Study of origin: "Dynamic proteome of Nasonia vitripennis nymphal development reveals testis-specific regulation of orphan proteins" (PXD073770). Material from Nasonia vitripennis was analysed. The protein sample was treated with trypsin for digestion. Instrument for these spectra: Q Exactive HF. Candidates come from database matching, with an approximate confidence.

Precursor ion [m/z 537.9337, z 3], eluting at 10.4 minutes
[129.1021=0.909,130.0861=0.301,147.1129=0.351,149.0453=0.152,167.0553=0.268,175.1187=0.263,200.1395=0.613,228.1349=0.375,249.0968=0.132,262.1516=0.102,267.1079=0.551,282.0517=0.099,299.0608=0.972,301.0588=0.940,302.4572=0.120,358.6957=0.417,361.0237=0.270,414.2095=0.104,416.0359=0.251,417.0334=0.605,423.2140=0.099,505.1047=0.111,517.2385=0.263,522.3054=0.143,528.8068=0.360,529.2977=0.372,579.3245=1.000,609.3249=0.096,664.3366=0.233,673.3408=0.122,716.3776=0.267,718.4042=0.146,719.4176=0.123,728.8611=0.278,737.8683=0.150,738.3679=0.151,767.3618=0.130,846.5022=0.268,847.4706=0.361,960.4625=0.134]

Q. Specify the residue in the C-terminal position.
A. Arginine [R].

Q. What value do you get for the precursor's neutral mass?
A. First m/z − 1.00728, then × 3: 1610.779 Da.

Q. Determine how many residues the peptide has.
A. Residue count: 13.

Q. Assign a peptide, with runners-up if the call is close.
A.
1. HEEKKDEHGFISR: 99%

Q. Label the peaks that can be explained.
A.
y1+	175.1187
b2-H2O+	249.0968
y2+	262.1516
b2+	267.1079
y6++	358.6957
y7-H2O++	414.2095
y7++	423.2140
b8++	517.2385
y4+	522.3054
y5+	579.3245
y11-H2O++	664.3366
y11++	673.3408
y6+	716.3776
y12-H2O++	728.8611
y12++	737.8683
y12++ iso1	738.3679
b6+	767.3618
y8+	960.4625

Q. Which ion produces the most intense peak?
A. At m/z 579.3245: y5+, corresponding to the last 5 residues (GFISR), charge 1+.

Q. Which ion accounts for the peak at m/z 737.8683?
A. What appears at m/z 737.8683 is y12++, namely the last 12 residues (EEKKDEHGFISR), charge 2+.